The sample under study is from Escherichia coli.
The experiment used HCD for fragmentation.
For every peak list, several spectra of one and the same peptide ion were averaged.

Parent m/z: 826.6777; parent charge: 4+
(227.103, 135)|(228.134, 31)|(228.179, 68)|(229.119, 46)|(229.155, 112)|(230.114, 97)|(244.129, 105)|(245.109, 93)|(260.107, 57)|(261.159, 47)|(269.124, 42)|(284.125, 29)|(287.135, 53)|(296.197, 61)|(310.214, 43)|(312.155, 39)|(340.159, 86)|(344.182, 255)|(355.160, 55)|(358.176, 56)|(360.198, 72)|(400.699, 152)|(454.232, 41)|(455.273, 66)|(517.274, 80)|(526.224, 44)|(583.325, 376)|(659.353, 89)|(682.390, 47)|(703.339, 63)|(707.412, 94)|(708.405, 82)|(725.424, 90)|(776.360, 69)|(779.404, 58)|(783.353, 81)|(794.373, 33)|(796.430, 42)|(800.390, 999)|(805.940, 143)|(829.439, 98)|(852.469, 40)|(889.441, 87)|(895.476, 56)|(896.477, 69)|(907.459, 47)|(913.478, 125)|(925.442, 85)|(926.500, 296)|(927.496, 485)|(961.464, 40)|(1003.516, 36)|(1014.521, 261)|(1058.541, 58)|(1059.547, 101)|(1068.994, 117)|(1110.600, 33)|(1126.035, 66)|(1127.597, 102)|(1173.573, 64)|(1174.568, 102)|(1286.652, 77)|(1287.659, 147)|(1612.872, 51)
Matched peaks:
int QT 230.114
int MQ 260.107
b3-18 269.124
int PAD 284.125
b3 287.135
b4-18 340.159
b4 358.176
y7^2+ 400.699
y4 517.274
int PADNQ 526.224
y6 703.339
b8-18 776.360
y7-17 783.353
b8 794.373
y7 800.390
b9-18 889.441
y8-18 895.476
b9 907.459
y8 913.478
b10-17 1003.516
y9 1014.521
b11-18 1059.547
y10 1127.597
b12-17 1174.568
Matches:
1. GQTAYSSVILGNVGN[Deamidated]QLLTMQITLPADNQQK (tentative, 60%)
2. GQTAYSSVILGN[Deamidated]VGNQLLTMQITLPADNQQK (doubtful, 30%)